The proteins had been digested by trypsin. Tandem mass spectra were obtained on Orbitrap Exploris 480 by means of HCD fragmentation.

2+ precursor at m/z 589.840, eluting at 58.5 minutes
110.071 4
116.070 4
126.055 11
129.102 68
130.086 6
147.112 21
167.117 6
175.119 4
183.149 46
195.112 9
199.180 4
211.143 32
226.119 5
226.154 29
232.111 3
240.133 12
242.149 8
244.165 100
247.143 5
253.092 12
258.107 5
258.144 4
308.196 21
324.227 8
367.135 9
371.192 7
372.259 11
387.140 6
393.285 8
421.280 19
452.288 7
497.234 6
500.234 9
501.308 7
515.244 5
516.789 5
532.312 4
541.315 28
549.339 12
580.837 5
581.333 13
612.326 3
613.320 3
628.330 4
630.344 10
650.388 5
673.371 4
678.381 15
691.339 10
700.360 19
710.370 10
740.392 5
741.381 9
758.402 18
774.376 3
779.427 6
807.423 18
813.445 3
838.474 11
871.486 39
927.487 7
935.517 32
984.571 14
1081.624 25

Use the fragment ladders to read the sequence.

The precursor ion (m/z 589.840, charge 2+) has a neutral mass of 1177.665 Da.

y-ion ladder, read starting at the C-terminus, from H2O plus a proton (19.018):
y1 147.112: +128.094 = K
y2 244.165: +97.053 = P
y3 372.259: +128.094 = K
y5 630.344: +258.085 = maybe E + E
y6 758.402: +128.058 = Q
y7 871.486: +113.084 = L/I
y8 984.571: +113.085 = L/I
y9 1081.624: +97.053 = P
MH+ - last y ion: 97.05 = P

From the N-terminus, the b series, with one proton (1.007) as its origin:
b2 195.112: +194.105 = maybe P + P
b3 308.196: +113.084 = L/I
b4 421.280: +113.084 = L/I
b5 549.339: +128.059 = Q
b6 678.381: +129.042 = E
b7 807.423: +129.042 = E
b8 935.517: +128.094 = K
From the final b ion to the whole peptide (MH+ minus water): 225.15 = a gap consistent with K + P

The matched sequence, PPIIQEEKPK, has a theoretical mass of 1177.671 Da. The steps do not tell L from I, so the letters chosen there are not shown by the ladders.

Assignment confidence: very high, 99%
Interpreted peaks:
m/z 129.102: y1-H2O
m/z 130.086: y1-NH3
m/z 147.112: y1
m/z 167.117: a2
m/z 183.149: internal PI-CO
m/z 195.112: b2
m/z 211.143: internal PI
m/z 226.154: y2-H2O
m/z 240.133: internal EK-H2O
m/z 242.149: internal IQ
m/z 244.165: y2
m/z 258.107: internal QE
m/z 258.144: internal EK
m/z 308.196: b3
m/z 324.227: internal PII
m/z 371.192: y6-NH3++
m/z 372.259: y3
m/z 393.285: a4
m/z 421.280: b4
m/z 452.288: internal PIIQ
m/z 500.234: internal IQEE
m/z 515.244: internal QEEK
m/z 516.789: b9++
m/z 532.312: b5-NH3
m/z 541.315: y9++
m/z 549.339: b5
m/z 580.837: prec-H2O++
m/z 581.333: prec-NH3++
m/z 613.320: y5-NH3
m/z 630.344: y5
m/z 650.388: a6
m/z 678.381: b6
m/z 710.370: internal PIIQEE
m/z 740.392: y6-H2O
m/z 741.381: y6-NH3
m/z 758.402: y6
m/z 779.427: a7
m/z 807.423: b7
m/z 871.486: y7
m/z 935.517: b8
m/z 984.571: y8
m/z 1081.624: y9